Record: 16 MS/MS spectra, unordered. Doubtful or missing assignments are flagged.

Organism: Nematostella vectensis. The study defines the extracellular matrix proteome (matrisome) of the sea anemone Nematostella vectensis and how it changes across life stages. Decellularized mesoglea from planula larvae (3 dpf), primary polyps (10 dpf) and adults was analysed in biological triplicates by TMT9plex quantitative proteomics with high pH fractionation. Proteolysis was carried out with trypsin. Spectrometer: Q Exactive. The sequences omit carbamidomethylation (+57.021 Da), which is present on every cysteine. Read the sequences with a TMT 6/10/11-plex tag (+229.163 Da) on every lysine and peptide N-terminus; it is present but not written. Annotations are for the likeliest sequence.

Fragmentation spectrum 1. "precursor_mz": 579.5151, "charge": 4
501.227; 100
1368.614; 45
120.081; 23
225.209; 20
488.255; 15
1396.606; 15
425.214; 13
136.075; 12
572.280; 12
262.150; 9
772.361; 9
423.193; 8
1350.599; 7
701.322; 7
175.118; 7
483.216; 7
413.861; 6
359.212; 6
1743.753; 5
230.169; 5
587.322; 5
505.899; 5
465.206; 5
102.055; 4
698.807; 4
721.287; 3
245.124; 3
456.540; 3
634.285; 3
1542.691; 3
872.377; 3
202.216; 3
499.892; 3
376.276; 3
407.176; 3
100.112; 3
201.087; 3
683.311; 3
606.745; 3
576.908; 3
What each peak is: y1 175.12 | y2 262.15 | y3 425.21 | y4 572.28 | y5 701.32 | y6 772.36 | y12(2+) 721.29 | b1 359.21 | b2 488.26 | b3 587.32 | b11 1396.61 | b14 1743.75 | y2-17 245.12 | y5-18 683.31 | a11 1368.61 | E immonium 102.06 | F immonium 120.08 | Y immonium 136.08 | cleaved tag 230.17
Possible sequences: {"EEVSSLSGPNEFAEFYSR plus a calcium ion in place of two protons (+37.947 Da), site not determined": "90%"}
Protein match: Splicing factor 3A subunit 3 (NEMVEDRAFT_v1g142815, A7T279) | Position in protein: 70-87 | Taxon: Nematostella vectensis | Neutral mass: 2314.031 Da

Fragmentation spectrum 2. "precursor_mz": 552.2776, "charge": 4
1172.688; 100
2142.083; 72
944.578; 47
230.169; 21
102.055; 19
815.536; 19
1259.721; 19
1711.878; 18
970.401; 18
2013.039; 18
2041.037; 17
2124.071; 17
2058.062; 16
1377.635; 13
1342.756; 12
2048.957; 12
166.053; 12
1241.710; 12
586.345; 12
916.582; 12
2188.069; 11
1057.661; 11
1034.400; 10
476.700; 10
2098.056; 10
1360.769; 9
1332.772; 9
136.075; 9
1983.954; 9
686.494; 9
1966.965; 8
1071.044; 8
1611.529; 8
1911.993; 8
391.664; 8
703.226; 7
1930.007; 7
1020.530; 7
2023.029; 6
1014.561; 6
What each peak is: y1 166.05 | y9 1034.40 | b2 686.49 | b3 815.54 | b4 944.58 | b5 1057.66 | b6 1172.69 | b7 1259.72 | b8 1360.77 | b11 1711.88 | b13 1911.99 | b14 2041.04 | y9-64 970.40 | b7-18 1241.71 | b8-18 1342.76 | b14-18 2023.03 | a4 916.58 | a8 1332.77 | a14 2013.04 | E immonium 102.06 | cleaved tag 230.17
Possible sequences: {"VKEELDSTLAELSEM(ox) with a calcium ion in place of two protons (+37.947 Da); the site is not settled": "90%"}
Protein match: Tropomyosin (NEMVEDRAFT_v1g237239, Q6S5G5) | Position in protein: 228-242 | Taxon: Nematostella vectensis | Neutral mass: 2205.081 Da

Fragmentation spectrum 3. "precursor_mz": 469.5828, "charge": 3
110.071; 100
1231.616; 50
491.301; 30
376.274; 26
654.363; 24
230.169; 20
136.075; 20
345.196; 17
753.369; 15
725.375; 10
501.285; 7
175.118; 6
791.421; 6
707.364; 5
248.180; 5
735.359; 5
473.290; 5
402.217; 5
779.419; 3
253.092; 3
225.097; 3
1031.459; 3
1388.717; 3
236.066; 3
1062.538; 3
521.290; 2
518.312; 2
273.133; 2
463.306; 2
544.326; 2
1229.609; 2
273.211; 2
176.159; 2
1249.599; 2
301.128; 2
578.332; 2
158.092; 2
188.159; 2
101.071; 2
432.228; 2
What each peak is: y1 376.27 | y2 491.30 | y3 654.36 | y4 791.42 | y7 1062.54 | b1 345.20 | b2 402.22 | b3 501.29 | b5 753.37 | b7 1031.46 | b5-18 735.36 | a3 473.29 | a5 725.38 | internal DH-28 225.10 | internal DH 253.09 | internal HY-28 273.13 | internal HY 301.13 | H immonium 110.07 | Y immonium 136.08 | cleaved tag 230.17
Possible sequences: {"N(deam)GVDHYDK": "99%"}
Theoretical neutral mass: 1405.7243 Da | Backbone bonds with an ion: 7 of 7 | Neutral mass: 1405.727 Da

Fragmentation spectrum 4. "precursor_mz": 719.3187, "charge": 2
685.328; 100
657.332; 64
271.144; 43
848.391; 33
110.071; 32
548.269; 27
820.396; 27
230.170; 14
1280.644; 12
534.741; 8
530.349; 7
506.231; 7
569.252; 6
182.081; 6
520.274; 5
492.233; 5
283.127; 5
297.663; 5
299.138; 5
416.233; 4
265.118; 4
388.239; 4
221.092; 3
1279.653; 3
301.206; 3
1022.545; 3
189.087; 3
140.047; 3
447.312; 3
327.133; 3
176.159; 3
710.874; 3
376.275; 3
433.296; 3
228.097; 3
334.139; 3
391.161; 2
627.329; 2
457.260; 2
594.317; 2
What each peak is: y1 182.08 | y2 283.13 | b2 388.24 | b3 548.27 | b4 685.33 | b5 848.39 | b6(2+) 506.23 | b7(2+) 534.74 | y2-18 265.12 | b8-18(2+) 569.25 | a3 520.27 | a4 657.33 | a5 820.40 | internal ST 189.09 | internal YG 221.09 | internal YY-28 299.14 | internal YY 327.13 | H immonium 110.07 | cleaved tag 230.17
Possible sequences: {"GTCHYYGSTY": "99%"}
Theoretical neutral mass: 1436.6234 Da | Backbone bonds with an ion: 8 of 9 | Neutral mass: 1436.623 Da

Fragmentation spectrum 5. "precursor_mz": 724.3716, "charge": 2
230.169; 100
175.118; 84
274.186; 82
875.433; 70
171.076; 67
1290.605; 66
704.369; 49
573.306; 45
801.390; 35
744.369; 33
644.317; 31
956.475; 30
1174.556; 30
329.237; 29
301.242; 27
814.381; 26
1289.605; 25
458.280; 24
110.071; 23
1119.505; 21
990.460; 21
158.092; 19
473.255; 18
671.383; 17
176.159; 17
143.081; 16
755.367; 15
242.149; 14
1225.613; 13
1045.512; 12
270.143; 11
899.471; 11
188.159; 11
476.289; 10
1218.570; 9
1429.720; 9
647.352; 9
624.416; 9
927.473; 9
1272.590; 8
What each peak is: y1 175.12 | y2 274.19 | y5 647.35 | y6 704.37 | y8 875.43 | y9 990.46 | y10 1119.51 | b1 329.24 | b2 458.28 | b3 573.31 | b5 744.37 | b6 801.39 | b8 1045.51 | b9 1174.56 | y1-17 158.09 | a1 301.24 | cleaved tag 230.17
Possible sequences: {"VEN(deam)GNGPFEVR": "99%"}
Theoretical neutral mass: 1446.7306 Da | Backbone bonds with an ion: 8 of 10 | Protein match: Laminin G domain-containing protein (NEMVEDRAFT_v1g110991, A7SAH0) | Position in protein: 8-18 | Taxon: Nematostella vectensis | Neutral mass: 1446.729 Da

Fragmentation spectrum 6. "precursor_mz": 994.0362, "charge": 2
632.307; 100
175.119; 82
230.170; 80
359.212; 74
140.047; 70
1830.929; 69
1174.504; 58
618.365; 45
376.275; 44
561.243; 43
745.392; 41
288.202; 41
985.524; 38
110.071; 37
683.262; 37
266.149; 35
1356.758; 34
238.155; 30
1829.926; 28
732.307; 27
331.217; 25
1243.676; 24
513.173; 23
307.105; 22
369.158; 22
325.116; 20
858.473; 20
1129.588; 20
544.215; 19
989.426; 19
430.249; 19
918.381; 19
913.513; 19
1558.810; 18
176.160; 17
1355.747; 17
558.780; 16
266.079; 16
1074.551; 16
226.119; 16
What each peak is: y1 175.12 | y2 288.20 | y8 913.51 | y10 1129.59 | y12 1355.75 | b1 359.21 | b2 430.25 | b4 632.31 | b5 745.39 | b6 858.47 | b8 1074.55 | a1 331.22 | p-17(2+) 985.52 | cleaved tag 230.17
Possible sequences: {"EASDIISESPQALQ(deam)LR": "65%", "EASDIISESPQ(deam)ALQLR": "30%"}
Too few site-determining ions to place the modification firmly.
Neutral mass: 1986.058 Da

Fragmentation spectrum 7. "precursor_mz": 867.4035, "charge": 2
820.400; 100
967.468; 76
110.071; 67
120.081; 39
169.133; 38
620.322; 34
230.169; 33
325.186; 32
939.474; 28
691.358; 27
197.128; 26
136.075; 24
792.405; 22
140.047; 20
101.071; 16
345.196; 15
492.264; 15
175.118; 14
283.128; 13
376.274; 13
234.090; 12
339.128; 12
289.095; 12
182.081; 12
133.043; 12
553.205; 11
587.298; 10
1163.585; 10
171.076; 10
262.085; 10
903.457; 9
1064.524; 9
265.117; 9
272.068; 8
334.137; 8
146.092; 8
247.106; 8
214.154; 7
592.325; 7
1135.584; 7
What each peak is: y1 182.08 | y2 283.13 | b1 345.20 | b2 492.26 | b3 620.32 | b4 691.36 | b5 820.40 | b6 967.47 | b7 1064.52 | b8 1163.59 | y2-18 265.12 | y4-18 553.21 | a3 592.33 | a5 792.41 | a6 939.47 | internal PV-28 169.13 | internal PV 197.13 | internal CT-28 234.09 | internal CT 262.09 | internal QC 289.10 | internal PVQ 325.19 | Q immonium 101.07 | F immonium 120.08 | C(cam) immonium 133.04 | Y immonium 136.08 | cleaved tag 230.17
Possible sequences: {"DFQAEFPVQCTY": "99%"}
Theoretical neutral mass: 1732.7970 Da | Backbone bonds with an ion: 10 of 11 | Protein match: ZP domain-containing protein (NEMVEDRAFT_v1g204835, A7S0C8) | Position in protein: 152-163 | Taxon: Nematostella vectensis | Neutral mass: 1732.792 Da

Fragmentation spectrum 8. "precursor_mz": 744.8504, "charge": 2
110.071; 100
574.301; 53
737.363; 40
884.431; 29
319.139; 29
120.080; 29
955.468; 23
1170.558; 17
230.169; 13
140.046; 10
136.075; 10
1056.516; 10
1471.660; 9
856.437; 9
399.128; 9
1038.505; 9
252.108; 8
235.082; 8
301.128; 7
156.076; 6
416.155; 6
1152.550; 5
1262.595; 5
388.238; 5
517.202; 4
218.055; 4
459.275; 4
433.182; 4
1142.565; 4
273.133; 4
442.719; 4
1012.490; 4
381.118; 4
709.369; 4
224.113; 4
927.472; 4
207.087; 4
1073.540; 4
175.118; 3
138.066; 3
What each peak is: y2 319.14 | y3 433.18 | b2 388.24 | b3 459.28 | b4 574.30 | b5 737.36 | b6 884.43 | b7 955.47 | b8 1056.52 | b9 1170.56 | y2-18 301.13 | y3-17 416.16 | y4-17 517.20 | b8-18 1038.51 | b9-18 1152.55 | a5 709.37 | a6 856.44 | a7 927.47 | a9 1142.57 | internal NH-28 224.11 | internal NH 252.11 | H immonium 110.07 | F immonium 120.08 | Y immonium 136.08 | cleaved tag 230.17
Possible sequences: {"GTADYFATNHY": "99%"}
Theoretical neutral mass: 1487.6884 Da | Backbone bonds with an ion: 8 of 10 | Protein match: Beta-glucosidase (NEMVEDRAFT_v1g86012, A7RLI8) | Position in protein: 303-313 | Taxon: Nematostella vectensis | Neutral mass: 1487.686 Da

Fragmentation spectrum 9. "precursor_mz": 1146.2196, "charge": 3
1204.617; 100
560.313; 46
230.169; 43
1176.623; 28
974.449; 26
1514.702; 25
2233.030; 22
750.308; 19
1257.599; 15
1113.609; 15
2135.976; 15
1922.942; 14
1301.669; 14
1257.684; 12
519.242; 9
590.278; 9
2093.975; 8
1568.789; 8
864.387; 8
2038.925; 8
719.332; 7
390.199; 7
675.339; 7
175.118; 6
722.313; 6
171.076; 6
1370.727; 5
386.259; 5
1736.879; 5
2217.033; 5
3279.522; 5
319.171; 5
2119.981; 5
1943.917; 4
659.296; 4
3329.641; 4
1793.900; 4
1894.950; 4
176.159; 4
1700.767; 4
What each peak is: y1 175.12 | y3 319.17 | y6 560.31 | y7 675.34 | y10 974.45 | y13 1257.60 | y16 1514.70 | y18 1700.77 | y22 2038.93 | y23 2135.98 | y24 2233.03 | b1 390.20 | b2 519.24 | b3 590.28 | b4 750.31 | b6 1204.62 | b7 1301.67 | b10 1568.79 | b12 1736.88 | b13 1793.90 | b14 1922.94 | a4 722.31 | a6 1176.62 | a14 1894.95 | internal P(ox)G 171.08 | cleaved tag 230.17
Possible sequences: {"CEACPKPPP(ox)GPAGEP(ox)GSP(ox)GLP(ox)GEDGAIGSR": "70%", "none of these": "30%"}
Neutral mass: 3435.637 Da

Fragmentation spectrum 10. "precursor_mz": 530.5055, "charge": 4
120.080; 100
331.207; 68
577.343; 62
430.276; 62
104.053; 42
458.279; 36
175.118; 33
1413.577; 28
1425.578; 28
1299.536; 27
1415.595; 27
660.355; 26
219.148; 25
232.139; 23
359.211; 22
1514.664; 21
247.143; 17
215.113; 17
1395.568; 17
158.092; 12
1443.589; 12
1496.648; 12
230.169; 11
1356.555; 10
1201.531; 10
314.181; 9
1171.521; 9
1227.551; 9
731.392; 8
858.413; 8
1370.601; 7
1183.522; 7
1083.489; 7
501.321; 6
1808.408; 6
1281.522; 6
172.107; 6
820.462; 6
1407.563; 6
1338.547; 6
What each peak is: y1 175.12 | y2 232.14 | y3 331.21 | y4 430.28 | y5 577.34 | y8 820.46 | b1 359.21 | b2 458.28 | b4 660.36 | b5 731.39 | b11 1299.54 | b12 1356.56 | b13 1443.59 | y1-17 158.09 | y2-17 215.11 | y3-17 314.18 | y14-18 1370.60 | b11-18 1281.52 | b12-18 1338.55 | b13-18 1425.58 | a3 501.32 | a13 1415.60 | internal VF-28 219.15 | internal VF 247.14 | M immonium 104.05 | F immonium 120.08 | cleaved tag 230.17
Possible sequences: {"EVAMASAEGADGSVFVVGR and a calcium ion in place of two protons (+37.947 Da), position not fixed by the fragments": "90%"}
Protein match: SCP domain-containing protein (NEMVEDRAFT_v1g196778, A7RGC8) | Position in protein: 110-128 | Taxon: Nematostella vectensis | Neutral mass: 2117.993 Da

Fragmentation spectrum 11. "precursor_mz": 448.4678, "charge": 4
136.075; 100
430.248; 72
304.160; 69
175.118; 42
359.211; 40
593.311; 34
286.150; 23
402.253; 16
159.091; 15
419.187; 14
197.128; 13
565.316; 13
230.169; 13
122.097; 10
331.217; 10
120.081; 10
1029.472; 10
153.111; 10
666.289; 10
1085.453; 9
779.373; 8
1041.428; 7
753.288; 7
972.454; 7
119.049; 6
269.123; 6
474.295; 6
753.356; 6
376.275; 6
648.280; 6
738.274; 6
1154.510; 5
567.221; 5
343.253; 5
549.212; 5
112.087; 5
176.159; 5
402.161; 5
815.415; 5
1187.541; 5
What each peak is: y1 175.12 | y2 304.16 | y3 419.19 | y8 1085.45 | b1 359.21 | b2 430.25 | b3 593.31 | b6 972.45 | y2-18 286.15 | y3-17 402.16 | a1 331.22 | a2 402.25 | a3 565.32 | R-17 immonium 112.09 | Y immonium 136.08 | W immonium 159.09 | cleaved tag 230.17
Possible sequences: {"EAYIVETWIDER and a calcium ion in place of two protons (+37.947 Da), position not fixed by the fragments": "90%"}
Protein match: Spectrin beta chain (NEMVEDRAFT_v1g165235, A7S1C0) | Position in protein: 830-841 | Taxon: Nematostella vectensis | Neutral mass: 1789.842 Da

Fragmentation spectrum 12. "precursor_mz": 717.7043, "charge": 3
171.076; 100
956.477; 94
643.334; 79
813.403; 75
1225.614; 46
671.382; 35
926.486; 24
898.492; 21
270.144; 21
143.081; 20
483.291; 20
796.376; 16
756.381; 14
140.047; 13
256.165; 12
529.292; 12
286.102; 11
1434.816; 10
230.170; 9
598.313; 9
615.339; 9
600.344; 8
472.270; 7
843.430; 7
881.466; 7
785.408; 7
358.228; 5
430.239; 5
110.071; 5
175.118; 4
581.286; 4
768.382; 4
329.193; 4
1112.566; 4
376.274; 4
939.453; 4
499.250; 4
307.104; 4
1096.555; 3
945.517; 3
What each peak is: y1 175.12 | y3 329.19 | y4 430.24 | y6 600.34 | y7 671.38 | y9 843.43 | y10 956.48 | y12 1112.57 | y13 1225.61 | b2 358.23 | b3 472.27 | b4 529.29 | b5 643.33 | b6 756.38 | b7 813.40 | b8 926.49 | b10 1096.56 | y10-17 939.45 | b7-17 796.38 | a5 615.34 | a7 785.41 | a8 898.49 | internal P(ox)G-28 143.08 | internal P(ox)G 171.08 | internal P(ox)GV 270.14 | internal P(ox)GD 286.10 | cleaved tag 230.17
Possible sequences: {"GANGNP(ox)GIP(ox)GVP(ox)GDAGLTGPR": "90%"}
Theoretical neutral mass: 2150.0919 Da | Backbone bonds with an ion: 16 of 20 | Protein match: Fibrillar collagen NC1 domain-containing protein (NEMVEDRAFT_v1g205652, A7S288) | Position in protein: 698-718 | Taxon: Nematostella vectensis | Neutral mass: 2150.091 Da

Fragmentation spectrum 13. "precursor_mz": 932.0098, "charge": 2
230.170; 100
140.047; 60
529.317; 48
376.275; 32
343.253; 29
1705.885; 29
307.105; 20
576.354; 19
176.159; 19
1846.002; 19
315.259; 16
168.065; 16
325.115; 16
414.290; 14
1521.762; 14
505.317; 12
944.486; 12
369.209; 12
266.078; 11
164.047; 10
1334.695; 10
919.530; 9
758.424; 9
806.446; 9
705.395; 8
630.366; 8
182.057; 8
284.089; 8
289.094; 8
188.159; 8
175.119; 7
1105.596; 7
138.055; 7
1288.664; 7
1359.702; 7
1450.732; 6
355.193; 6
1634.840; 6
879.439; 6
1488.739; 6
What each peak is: y1 376.28 | y2 505.32 | y3 576.35 | y4 705.40 | y5 806.45 | y6 919.53 | y8 1105.60 | y10 1334.70 | b1 343.25 | b2 414.29 | b3 529.32 | b4 630.37 | b5 758.42 | b7 944.49 | a1 315.26 | cleaved tag 230.17
Possible sequences: {"LADTQGQ(deam)LTEAEK": "98%"}
Theoretical neutral mass: 1862.0039 Da | Backbone bonds with an ion: 11 of 12 | Protein match: Tropomyosin (NEMVEDRAFT_v1g237239, Q6S5G5) | Position in protein: 64-76 | Taxon: Nematostella vectensis | Neutral mass: 1862.005 Da

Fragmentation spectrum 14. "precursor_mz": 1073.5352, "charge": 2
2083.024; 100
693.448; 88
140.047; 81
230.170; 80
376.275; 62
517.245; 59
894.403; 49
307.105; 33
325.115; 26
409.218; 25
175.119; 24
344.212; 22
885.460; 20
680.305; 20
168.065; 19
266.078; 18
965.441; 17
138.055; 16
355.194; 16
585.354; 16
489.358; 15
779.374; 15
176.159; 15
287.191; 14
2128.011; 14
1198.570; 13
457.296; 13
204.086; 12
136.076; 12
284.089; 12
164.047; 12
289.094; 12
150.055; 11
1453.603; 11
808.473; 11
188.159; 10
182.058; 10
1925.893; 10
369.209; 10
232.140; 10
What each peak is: y1 376.28 | y2 489.36 | y4 693.45 | y5 808.47 | b3 517.25 | b4 680.31 | b5 779.37 | b6 894.40 | b7 965.44 | b11 1453.60 | Y immonium 136.08 | cleaved tag 230.17
Possible sequences: {"DGDYVDAVNCN(deam)GFIK": "99%"}
Theoretical neutral mass: 2145.0454 Da | Backbone bonds with an ion: 9 of 14 | Protein match: Chitin-binding type-2 domain-containing protein (NEMVEDRAFT_v1g180912, A7RQV4) | Position in protein: 459-473 | Taxon: Nematostella vectensis | Neutral mass: 2145.056 Da

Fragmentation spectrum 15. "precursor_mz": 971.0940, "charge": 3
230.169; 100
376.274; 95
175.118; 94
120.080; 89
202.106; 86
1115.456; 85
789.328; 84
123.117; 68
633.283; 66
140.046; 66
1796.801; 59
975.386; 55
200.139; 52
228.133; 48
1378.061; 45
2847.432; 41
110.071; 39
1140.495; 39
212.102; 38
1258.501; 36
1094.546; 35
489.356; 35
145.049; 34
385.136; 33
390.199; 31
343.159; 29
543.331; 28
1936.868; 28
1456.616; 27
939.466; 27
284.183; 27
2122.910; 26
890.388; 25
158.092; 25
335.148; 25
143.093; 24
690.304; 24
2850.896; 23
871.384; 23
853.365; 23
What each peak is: y1 175.12 | y2 335.15 | y6 789.33 | y8 975.39 | y11 1258.50 | y15 1796.80 | b1 390.20 | b3 633.28 | b4 690.30 | b5 853.37 | b7 1115.46 | b14 1936.87 | b16 2122.91 | y1-17 158.09 | y15-17(2+) 890.39 | internal NP 212.10 | F immonium 120.08 | cleaved tag 230.17
Possible sequences: {"CQDGYFDVPWRPADADNPNECR": "90%"}
Theoretical neutral mass: 2910.2653 Da | Backbone bonds with an ion: 10 of 21 | Protein match: Laminin subunit beta-1 (NEMVEDRAFT_v1g187372, A7S9X8) | Position in protein: 297-318 | Taxon: Nematostella vectensis | Neutral mass: 2910.260 Da

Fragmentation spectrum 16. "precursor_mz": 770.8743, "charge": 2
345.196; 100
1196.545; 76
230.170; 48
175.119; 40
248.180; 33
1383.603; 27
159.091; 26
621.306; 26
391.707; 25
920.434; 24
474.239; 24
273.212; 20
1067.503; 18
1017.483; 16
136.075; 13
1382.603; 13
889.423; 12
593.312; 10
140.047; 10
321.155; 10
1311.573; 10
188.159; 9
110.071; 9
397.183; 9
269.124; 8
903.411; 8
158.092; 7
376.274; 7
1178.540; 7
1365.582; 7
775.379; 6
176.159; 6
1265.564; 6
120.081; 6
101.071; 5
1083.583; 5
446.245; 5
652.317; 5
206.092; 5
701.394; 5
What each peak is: y1 175.12 | y4 652.32 | y7 920.43 | y8 1067.50 | y9 1196.55 | b1 345.20 | b2 474.24 | b3 621.31 | b5 775.38 | b6 889.42 | b7 1017.48 | y1-17 158.09 | y2-17 321.16 | y7-17 903.41 | y9-18 1178.54 | a2 446.25 | a3 593.31 | internal PGN 269.12 | internal PGNQ 397.18 | Q immonium 101.07 | F immonium 120.08 | Y immonium 136.08 | W immonium 159.09 | cleaved tag 230.17
Possible sequences: {"N(deam)EFPGNQWYR": "99%"}
Theoretical neutral mass: 1539.7309 Da | Backbone bonds with an ion: 7 of 9 | Protein match: UMOD/GP2/OIT3-like D8C domain-containing protein (NEMVEDRAFT_v1g239786, A7RPI5) | Position in protein: 73-82 | Taxon: Nematostella vectensis | Neutral mass: 1539.734 Da